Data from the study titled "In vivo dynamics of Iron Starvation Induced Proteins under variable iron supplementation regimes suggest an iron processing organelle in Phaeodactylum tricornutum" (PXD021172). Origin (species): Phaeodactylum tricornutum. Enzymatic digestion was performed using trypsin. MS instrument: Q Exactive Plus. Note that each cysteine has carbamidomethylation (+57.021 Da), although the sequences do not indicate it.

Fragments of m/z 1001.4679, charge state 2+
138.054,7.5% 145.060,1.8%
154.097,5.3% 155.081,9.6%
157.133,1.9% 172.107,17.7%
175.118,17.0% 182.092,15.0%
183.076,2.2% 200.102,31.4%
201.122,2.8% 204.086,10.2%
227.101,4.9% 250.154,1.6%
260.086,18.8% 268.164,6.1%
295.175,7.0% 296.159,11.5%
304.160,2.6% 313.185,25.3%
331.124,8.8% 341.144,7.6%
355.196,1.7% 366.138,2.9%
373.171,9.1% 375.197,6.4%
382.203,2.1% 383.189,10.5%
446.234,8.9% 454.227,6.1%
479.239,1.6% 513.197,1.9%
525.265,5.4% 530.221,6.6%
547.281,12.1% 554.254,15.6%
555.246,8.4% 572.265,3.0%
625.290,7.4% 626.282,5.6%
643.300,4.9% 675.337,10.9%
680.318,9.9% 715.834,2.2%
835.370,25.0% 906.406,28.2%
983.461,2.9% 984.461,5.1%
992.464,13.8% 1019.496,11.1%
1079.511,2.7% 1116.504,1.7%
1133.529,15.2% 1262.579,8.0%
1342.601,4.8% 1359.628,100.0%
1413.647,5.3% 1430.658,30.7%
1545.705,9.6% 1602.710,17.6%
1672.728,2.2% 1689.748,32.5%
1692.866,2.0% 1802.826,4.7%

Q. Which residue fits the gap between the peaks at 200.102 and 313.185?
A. Here the gap is 113.083, a match for leucine or isoleucine (L/I) with its residue mass of 113.084.

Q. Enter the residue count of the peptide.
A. 19 residues long.

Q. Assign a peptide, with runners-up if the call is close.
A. {"QAISGDAPENLACQTAAER": "99%"}

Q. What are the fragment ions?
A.
| m/z | ion |
|---|---|
| 1359.628 | y(12) |
| 1689.748 | y(16) |
| 200.102 | b(2) |
| 1430.658 | y(13) |
| 906.406 | y(8) |
| 313.185 | b(3) |
| 835.370 | y(7) |
| 260.086 | internal-SGD |
| 172.107 | a(2) |
| 1602.710 | y(15) |
| 175.118 | y(1) |
| 554.254 | b(6)-18 |
| 1133.529 | y(10) |
| 182.092 | b(2)-18 |
| 992.464 | p-18^2+ |
| 547.281 | y(5) |
| 296.159 | b(3)-17 |
| 1019.496 | y(9) |
| 675.337 | y(6) |
| 383.189 | b(4)-17 |
| 680.318 | y(12)^2+ |
| 373.171 | internal-ISGD |
| 446.234 | y(4) |
| 331.124 | internal-SGDA |
| 1262.579 | y(11) |
| 341.144 | internal-PEN |
| 625.290 | b(7)-18 |
| 295.175 | b(3)-18 |
| 375.197 | y(3) |
| 454.227 | internal-PENL |
| 525.265 | internal-PENLA |
| 1413.647 | y(13)-17 |
| 643.300 | b(7) |
| 227.101 | internal-PE |
| 1342.601 | y(12)-17 |
| 1802.826 | y(17) |
| 572.265 | b(6) |
| 201.122 | internal-IS |
| 304.160 | y(2) |
| 183.076 | b(2)-17 |
| 715.834 | y(13)^2+ |
| 1672.728 | y(16)-17 |
| 382.203 | b(4)-18 |
| 145.060 | internal-SG |
| 1116.504 | y(10)-17 |